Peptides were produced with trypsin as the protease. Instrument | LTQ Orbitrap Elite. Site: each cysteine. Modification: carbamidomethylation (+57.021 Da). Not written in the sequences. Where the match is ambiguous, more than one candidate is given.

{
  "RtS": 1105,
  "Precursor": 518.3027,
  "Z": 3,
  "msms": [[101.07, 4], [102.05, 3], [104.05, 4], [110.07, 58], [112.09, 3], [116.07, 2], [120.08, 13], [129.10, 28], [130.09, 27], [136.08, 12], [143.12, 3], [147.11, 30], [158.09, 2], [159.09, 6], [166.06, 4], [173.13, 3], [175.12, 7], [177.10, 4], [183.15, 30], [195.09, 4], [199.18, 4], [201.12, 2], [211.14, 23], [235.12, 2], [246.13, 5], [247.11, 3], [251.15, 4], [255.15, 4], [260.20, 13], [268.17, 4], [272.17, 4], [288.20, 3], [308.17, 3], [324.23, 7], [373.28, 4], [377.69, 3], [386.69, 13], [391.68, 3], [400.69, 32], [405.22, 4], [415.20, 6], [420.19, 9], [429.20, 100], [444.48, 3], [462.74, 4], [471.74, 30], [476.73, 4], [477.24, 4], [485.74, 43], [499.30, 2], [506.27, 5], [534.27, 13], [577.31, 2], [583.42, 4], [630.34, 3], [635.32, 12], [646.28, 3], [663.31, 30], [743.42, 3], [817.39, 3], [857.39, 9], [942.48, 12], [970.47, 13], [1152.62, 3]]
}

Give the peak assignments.
147.11	y1
260.20	y2
373.28	y3
583.42	y5
405.22	b3
534.27	b4
663.31	b5
400.69	b6++
857.39	b7
429.20	b7++
970.47	b8
485.74	b8++
129.10	y1-H2O
130.09	y1-NH3
646.28	b5-NH3
391.68	b6-H2O++
420.19	b7-H2O++
476.73	b8-H2O++
506.27	a4
635.32	a5
942.48	a8
183.15	int LP-CO
195.09	int HG
211.14	int LP
268.17	int GLP
308.17	int HGL
324.23	int LPI
102.05	immonium E
110.07	immonium H
112.09	immonium R-NH3
120.08	immonium F
477.24	b8-H2O++ isotope

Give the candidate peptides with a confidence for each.
RFTEEHGLPIILK - 0.99

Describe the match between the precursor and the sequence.
By calculation the m/z is 518.2997, which means an error of +5.8 ppm.

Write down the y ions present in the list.
y1, y2, y3 and y5.

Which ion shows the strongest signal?
m/z 429.20 corresponds to b7++, i.e. the first 7 residues (RFTEEHG), charge 2+.